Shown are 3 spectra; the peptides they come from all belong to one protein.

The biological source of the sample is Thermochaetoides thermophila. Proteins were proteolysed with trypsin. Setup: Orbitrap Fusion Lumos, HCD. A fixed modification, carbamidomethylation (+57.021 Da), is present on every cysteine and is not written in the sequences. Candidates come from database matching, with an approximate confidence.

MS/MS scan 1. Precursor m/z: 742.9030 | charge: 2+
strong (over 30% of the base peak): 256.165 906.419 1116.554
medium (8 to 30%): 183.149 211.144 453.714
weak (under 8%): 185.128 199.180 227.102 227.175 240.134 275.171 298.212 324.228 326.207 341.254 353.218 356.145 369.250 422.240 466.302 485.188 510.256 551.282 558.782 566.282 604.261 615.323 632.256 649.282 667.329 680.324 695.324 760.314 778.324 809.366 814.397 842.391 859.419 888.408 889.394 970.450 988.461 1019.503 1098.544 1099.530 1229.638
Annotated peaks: 183.149 = LP-CO internal, 185.128 = AL internal, 199.180 = LL-CO internal, 211.144 = LP internal, 227.102 = PE internal, 227.175 = LL internal, 256.165 = b3, 275.171 = y2, 298.212 = ALL internal, 324.228 = LLP internal, 341.254 = a4, 356.145 = PEE internal, 369.250 = b4, 422.240 = y3, 453.714 = y7²⁺, 466.302 = b5, 485.188 = PEEE internal, 510.256 = y8²⁺, 551.282 = y4, 558.782 = y9²⁺, 566.282 = PLPEE internal, 615.323 = y10²⁺, 632.256 = PEEEF internal, 680.324 = y5, 695.324 = PLPEEE internal, 760.314 = PEEEFQ internal, 809.366 = y6, 888.408 = y7-H2O, 889.394 = y7-NH3, 906.419 = y7, 1019.503 = y8, 1098.544 = y9-H2O, 1099.530 = y9-NH3, 1116.554 = y9, 1229.638 = y10
Assignment: AALLPLPEEEFQK
Reliability: very strong
Close rivals: n/a

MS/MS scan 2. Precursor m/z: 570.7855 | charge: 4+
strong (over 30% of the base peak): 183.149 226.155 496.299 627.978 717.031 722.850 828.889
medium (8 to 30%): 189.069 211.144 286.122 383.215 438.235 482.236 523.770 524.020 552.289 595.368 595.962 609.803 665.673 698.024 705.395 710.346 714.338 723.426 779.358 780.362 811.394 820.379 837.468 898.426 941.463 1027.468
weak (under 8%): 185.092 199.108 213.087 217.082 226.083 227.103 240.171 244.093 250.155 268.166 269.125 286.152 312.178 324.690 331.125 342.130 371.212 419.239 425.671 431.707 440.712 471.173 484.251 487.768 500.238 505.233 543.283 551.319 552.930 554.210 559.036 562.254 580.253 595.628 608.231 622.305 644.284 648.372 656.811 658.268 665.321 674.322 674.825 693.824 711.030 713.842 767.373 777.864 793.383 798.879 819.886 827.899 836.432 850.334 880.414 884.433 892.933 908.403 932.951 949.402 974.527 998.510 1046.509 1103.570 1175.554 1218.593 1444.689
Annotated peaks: 183.149 = PL-CO internal, 185.092 = PD-CO internal, 189.069 = b2, 199.108 = PE-CO internal, 211.144 = PL internal, 213.087 = PD internal, 226.155 = PK internal, 227.103 = PE internal, 268.166 = GPL internal, 286.122 = b3, 312.178 = y2, 342.130 = DPE internal, 383.215 = y3, 419.239 = y7²⁺, 438.235 = PKPD internal, 471.173 = PEDE internal, 482.236 = y12³⁺, 487.768 = y8²⁺, 496.299 = y4, 523.770 = y18⁴⁺, 524.020 = y18⁴⁺ iso1, 543.283 = y9-H2O²⁺, 552.289 = y9²⁺, 552.930 = y14³⁺, 554.210 = PDPED internal, 595.368 = y5, 595.628 = y15³⁺, 595.962 = y15³⁺ iso1, 608.231 = PEDEH internal, 609.803 = y10²⁺, 627.978 = y16³⁺, 648.372 = PLPKPD internal, 665.321 = y11-H2O²⁺, 665.673 = y17³⁺, 674.322 = y11²⁺, 674.825 = y11²⁺ iso1, 698.024 = y18³⁺, 713.842 = y12-H2O²⁺, 714.338 = y12-NH3²⁺, 717.031 = y19³⁺, 722.850 = y12²⁺, 723.426 = y6, 779.358 = b14²⁺, 780.362 = y13²⁺, 819.886 = y14-H2O²⁺, 820.379 = y14-NH3²⁺, 828.889 = y14²⁺, 836.432 = b8, 837.468 = y7, 932.951 = y16-NH3²⁺, 941.463 = y16²⁺, 974.527 = y8, 1103.570 = y9, 1218.593 = y10, 1444.689 = y12
Assignment: MGPLPKPDPEDEHNQVLAHR
Reliability: very strong
Close rivals: n/a

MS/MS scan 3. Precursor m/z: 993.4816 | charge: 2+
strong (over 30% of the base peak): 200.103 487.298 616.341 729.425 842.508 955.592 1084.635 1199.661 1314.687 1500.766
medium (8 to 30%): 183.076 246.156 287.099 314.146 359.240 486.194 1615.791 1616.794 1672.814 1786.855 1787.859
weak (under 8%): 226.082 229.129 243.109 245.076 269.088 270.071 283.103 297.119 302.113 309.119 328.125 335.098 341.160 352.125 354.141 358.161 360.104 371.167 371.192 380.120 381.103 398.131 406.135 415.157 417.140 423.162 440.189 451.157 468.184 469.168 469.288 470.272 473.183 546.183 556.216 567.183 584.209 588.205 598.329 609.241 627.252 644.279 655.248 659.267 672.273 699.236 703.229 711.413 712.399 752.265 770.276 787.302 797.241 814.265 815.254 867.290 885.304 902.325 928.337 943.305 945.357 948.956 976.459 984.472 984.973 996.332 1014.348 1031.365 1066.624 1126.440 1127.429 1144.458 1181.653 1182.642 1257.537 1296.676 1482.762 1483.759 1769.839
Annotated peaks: 183.076 = b2-NH3, 200.103 = b2, 229.129 = y2-NH3, 243.109 = QN internal, 245.076 = DE internal, 246.156 = y2, 287.099 = NGD internal, 297.119 = b3-NH3, 302.113 = DW internal, 314.146 = b3, 354.141 = b4-NH3, 358.161 = DEL internal, 359.240 = y3, 360.104 = DDE internal, 371.167 = b4, 371.192 = LEQ internal, 415.157 = QNGD internal, 417.140 = DWD internal, 468.184 = b5-H2O, 469.168 = b5-NH3, 469.288 = y4-H2O, 470.272 = y4-NH3, 486.194 = b5, 487.298 = y4, 546.183 = WDDE internal, 598.329 = y5-H2O, 616.341 = y5, 644.279 = a6, 655.248 = b6-NH3, 672.273 = b6, 711.413 = y6-H2O, 712.399 = y6-NH3, 729.425 = y6, 770.276 = b7-NH3, 787.302 = b7, 842.508 = y7, 885.304 = b8-NH3, 902.325 = b8, 948.956 = y16-H2O²⁺, 955.592 = y8, 984.472 = p-H2O²⁺, 984.973 = p-NH3²⁺, 1014.348 = b9-NH3, 1031.365 = b9, 1066.624 = y9-H2O, 1084.635 = y9, 1126.440 = b10-H2O, 1127.429 = b10-NH3, 1144.458 = b10, 1181.653 = y10-H2O, 1182.642 = y10-NH3, 1199.661 = y10, 1257.537 = b11, 1296.676 = y11-H2O, 1314.687 = y11, 1482.762 = y12-H2O, 1483.759 = y12-H2O iso1, 1500.766 = y12, 1615.791 = y13, 1616.794 = y13 iso1, 1672.814 = y14, 1769.839 = y15-NH3, 1786.855 = y15, 1787.859 = y15 iso1
Assignment: AQNGDWDDELILEQLAR
Reliability: very strong
Close rivals: n/a

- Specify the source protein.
  THIF-type NAD/FAD binding fold domain-containing protein (CTHT_0014830, G0S1U3, Chaetomium thermophilum).

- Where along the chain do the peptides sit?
  MGPLPKPDPEDEHNQVLAHR (67-86), AQNGDWDDELILEQLAR (87-103), AALLPLPEEEFQK (303-315).

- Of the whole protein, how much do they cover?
  They cover 50 of 532 residues (9%).